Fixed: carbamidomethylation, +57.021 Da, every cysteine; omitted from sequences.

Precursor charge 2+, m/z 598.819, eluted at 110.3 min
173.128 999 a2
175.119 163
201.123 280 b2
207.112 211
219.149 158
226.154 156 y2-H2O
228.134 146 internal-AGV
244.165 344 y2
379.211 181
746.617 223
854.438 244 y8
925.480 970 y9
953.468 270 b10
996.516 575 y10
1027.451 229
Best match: SIAAGVVEGFPK + a sodium ion in place of a proton (+21.982 Da) (site open), uncertain
Observed mass: 1195.623 Da

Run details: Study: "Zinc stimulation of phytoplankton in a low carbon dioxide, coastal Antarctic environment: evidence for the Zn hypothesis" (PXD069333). Protein cleavage by trypsin. The mass spectrometer used for acquisition was Orbitrap Fusion.